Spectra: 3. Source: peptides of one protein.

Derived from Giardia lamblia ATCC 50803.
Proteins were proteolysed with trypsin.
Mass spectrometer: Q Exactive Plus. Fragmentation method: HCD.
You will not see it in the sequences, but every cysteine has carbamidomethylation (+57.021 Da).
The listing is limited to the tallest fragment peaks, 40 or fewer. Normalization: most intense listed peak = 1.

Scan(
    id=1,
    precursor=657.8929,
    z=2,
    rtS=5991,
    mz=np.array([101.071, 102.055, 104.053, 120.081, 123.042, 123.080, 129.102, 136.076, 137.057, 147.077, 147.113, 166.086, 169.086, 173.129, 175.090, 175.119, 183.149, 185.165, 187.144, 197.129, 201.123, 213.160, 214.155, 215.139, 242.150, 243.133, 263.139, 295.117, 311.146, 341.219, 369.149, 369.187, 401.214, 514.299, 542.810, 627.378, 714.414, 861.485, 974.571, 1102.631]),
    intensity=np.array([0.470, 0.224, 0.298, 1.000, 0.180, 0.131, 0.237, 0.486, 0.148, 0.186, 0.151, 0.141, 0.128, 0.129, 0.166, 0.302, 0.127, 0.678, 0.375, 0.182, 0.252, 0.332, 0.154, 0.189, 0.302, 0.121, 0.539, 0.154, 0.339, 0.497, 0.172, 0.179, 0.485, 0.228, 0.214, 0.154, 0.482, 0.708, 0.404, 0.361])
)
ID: VIQLFSLLPER (confident)
Peak assignments: {"175.12": "y1", "401.21": "y3", "514.30": "y4", "627.38": "y5", "714.41": "y6", "861.49": "y7", "974.57": "y8", "1102.63": "y9", "213.16": "b2", "341.22": "b3", "542.81": "y9-18^2+", "185.17": "a2", "173.13": "int. SL-28", "201.12": "int. SL", "214.16": "int. IQ-28", "242.15": "int. IQ", "101.07": "imm Q", "102.06": "imm E", "120.08": "imm F"}

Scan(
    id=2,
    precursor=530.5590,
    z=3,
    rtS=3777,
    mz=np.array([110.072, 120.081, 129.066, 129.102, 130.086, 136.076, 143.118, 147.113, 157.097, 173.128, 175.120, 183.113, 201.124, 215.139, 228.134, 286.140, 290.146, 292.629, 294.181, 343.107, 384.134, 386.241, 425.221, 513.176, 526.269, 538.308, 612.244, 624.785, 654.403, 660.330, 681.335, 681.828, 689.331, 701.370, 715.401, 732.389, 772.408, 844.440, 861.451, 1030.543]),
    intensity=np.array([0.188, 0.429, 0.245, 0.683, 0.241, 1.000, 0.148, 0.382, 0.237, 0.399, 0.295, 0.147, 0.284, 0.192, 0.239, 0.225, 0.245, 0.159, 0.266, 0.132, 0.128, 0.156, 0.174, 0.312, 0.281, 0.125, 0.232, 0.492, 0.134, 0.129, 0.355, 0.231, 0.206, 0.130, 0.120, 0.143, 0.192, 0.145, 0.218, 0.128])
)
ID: DMHEVSSDYTMFK (confident)
Peak assignments: {"147.11": "y1", "294.18": "y2", "425.22": "y3", "526.27": "y4", "689.33": "y5", "384.13": "b3", "513.18": "b4", "612.24": "b5", "129.10": "y1-18", "130.09": "y1-17", "110.07": "imm H", "120.08": "imm F", "136.08": "imm Y"}

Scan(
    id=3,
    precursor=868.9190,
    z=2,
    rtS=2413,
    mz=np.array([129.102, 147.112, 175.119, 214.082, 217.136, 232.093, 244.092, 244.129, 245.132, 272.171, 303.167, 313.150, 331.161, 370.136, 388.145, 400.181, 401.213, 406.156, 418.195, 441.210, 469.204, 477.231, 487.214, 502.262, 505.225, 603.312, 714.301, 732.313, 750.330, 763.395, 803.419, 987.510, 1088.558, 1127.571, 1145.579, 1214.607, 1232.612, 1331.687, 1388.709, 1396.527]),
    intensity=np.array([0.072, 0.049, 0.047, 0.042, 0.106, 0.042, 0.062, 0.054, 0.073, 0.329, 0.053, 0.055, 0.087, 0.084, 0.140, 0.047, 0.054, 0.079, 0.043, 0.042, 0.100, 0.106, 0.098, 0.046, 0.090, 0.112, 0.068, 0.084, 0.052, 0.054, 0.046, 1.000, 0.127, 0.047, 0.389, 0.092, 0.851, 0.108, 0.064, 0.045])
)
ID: SSSSGVSGTPSSLTTEPR (confident)
Peak assignments: {"175.12": "y1", "272.17": "y2", "401.21": "y3", "502.26": "y4", "603.31": "y5", "803.42": "y7", "987.51": "y9", "1088.56": "y10", "1145.58": "y11", "1232.61": "y12", "1331.69": "y13", "1388.71": "y14", "406.16": "b5", "505.23": "b6", "750.33": "b9", "1127.57": "y11-18", "1214.61": "y12-18", "244.09": "b3-18", "388.15": "b5-18", "487.21": "b6-18", "732.31": "b9-18", "477.23": "a6", "214.08": "int. SSG-18", "232.09": "int. SSG", "244.13": "int. SGV", "331.16": "int. SSGV"}

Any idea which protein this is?
Uncharacterized protein (GL50803_0010698, A8BD37, Giardia intestinalis).

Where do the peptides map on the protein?
SSSSGVSGTPSSLTTEPR (353-370), VIQLFSLLPER (393-403), DMHEVSSDYTMFK (574-586).

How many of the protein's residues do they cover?
42/770 residues (5%).